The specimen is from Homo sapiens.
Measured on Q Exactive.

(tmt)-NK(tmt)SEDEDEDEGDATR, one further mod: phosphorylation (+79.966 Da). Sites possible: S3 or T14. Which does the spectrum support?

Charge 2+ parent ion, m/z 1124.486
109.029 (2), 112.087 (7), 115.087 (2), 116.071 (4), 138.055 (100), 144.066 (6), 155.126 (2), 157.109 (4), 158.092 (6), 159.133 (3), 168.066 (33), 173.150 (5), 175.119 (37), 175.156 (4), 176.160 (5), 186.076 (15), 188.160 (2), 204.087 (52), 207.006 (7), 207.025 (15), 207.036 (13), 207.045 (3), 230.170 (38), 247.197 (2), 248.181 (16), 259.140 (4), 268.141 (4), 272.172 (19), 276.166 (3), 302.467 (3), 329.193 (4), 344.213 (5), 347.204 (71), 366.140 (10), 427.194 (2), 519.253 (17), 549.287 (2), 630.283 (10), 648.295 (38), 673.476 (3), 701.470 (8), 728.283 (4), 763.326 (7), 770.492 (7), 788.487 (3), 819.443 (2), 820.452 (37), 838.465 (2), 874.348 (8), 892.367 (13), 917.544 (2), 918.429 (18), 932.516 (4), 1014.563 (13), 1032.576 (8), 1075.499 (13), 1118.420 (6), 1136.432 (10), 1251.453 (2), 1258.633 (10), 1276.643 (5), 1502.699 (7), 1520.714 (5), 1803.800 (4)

Checked against y3 at 347.204, y5 at 519.253 and y6 at 648.295: S3 fits, no fit for T14. site: S3 | peptide: (tmt)-NK(tmt)S(ph)EDEDEDEGDATR.

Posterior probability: 0.99
Peak labels: 347.204 = y3; 648.295 = y6; 230.170 = tag ion; 175.119 = y1; 519.253 = y5; 892.367 = y8; 1014.563 = b5-H3PO4; 1075.499 = precursor-H3PO4++; 1258.633 = b7-H3PO4; 630.283 = y6-H2O; 1136.432 = y10; 701.470 = b2; 874.348 = y8-H2O; 770.492 = b3-H3PO4; 1502.699 = b9-H3PO4; 763.326 = y7; 112.087 = imm R-NH3; 1118.420 = y10-H2O; 158.092 = y1-NH3; 344.213 = b1; 329.193 = y3-H2O; 1803.800 = b12-H3PO4; 259.140 = y2-NH3; 157.109 = y1-H2O; 276.166 = y2; 673.476 = a2; 1251.453 = y11